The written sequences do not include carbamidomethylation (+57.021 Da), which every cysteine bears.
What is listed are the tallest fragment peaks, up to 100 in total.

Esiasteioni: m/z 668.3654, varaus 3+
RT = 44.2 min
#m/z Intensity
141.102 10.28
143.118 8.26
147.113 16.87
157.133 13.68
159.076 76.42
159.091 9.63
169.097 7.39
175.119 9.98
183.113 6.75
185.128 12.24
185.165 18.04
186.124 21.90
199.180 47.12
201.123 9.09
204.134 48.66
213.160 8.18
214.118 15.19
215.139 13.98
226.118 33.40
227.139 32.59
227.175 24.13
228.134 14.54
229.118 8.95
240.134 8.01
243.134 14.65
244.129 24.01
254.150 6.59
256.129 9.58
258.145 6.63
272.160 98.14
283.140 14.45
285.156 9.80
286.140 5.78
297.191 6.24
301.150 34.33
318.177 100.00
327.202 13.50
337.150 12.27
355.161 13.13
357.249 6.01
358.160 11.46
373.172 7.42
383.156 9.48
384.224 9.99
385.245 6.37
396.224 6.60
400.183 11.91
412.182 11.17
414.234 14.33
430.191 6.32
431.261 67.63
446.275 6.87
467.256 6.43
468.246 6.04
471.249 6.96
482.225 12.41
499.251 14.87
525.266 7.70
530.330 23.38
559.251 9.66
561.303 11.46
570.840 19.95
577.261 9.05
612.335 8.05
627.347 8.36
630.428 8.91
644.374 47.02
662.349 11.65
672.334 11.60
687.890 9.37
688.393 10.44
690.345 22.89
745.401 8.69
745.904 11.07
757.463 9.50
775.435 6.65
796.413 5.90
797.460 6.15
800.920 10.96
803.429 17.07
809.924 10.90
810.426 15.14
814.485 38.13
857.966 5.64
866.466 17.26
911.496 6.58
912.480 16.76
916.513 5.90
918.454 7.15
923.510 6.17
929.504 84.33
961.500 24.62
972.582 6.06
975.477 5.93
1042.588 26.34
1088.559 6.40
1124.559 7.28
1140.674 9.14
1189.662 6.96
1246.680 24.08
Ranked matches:
#1 SALLEDKGFLDGLNVINGK | 0.99
PTMs: none; Formula: C89H147N23O29; Theoretical neutral mass: 2002.0735 Da; Matched intensity: 73%; Cleavages seen: 17 of 18; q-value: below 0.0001; Source protein: Alanine dehydrogenase (aladh, B6ENN0); Protein positions: 331-349; Organism: Aliivibrio salmonicida; Order taken from the database: S1-A2
Annotated peaks: 147.113 (y1), 157.133 (int. AL-CO), 159.076 (b2), 185.128 (int. AL), 185.165 (int. VI-CO), 186.124 (y2-H2O), 199.180 (int. LL-CO), 201.123 (int. LD-CO), 204.134 (y2), 213.160 (int. VI), 214.118 (int. NV), 215.139 (int. LE-CO), 227.175 (int. LL), 228.134 (int. LN), 229.118 (int. LD), 243.134 (int. LE), 244.129 (int. DK), 254.150 (b3-H2O), 272.160 (b3), 285.156 (int. GLN), 286.140 (int. LDG), 301.150 (y3-NH3), 318.177 (y3), 327.202 (int. LNV), 355.161 (int. EDK-H2O), 357.249 (a4), 358.160 (int. LED), 373.172 (int. EDK), 384.224 (int. GLNV), 385.245 (b4), 400.183 (int. DGLN), 414.234 (y4-NH3), 430.191 (int. EDKG), 431.261 (y4), 446.275 (int. KGFL), 530.330 (y5), 627.347 (y6-NH3), 644.374 (y6), 687.890 (y13^2), 688.393 (y13^2 iso1), 745.401 (y14^2), 745.904 (y14^2 iso1), 757.463 (y7), 796.413 (b8-H2O), 800.920 (y15-H2O^2), 809.924 (y15^2), 810.426 (y15^2 iso1), 814.485 (y8), 866.466 (y16^2), 911.496 (y9-H2O), 912.480 (y9-NH3), 929.504 (y9), 961.500 (b9), 1042.588 (y10), 1189.662 (y11), 1246.680 (y12)

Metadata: Sample from Aliivibrio salmonicida LFI1238. Sample conditions: strain: LFI1238; medium: minimal medium with 1% beta-chitin as sole carbon source; time: mid-exponential phase. Enzymatic digestion was performed using trypsin. Instrument and fragmentation method: Q Exactive, HCD.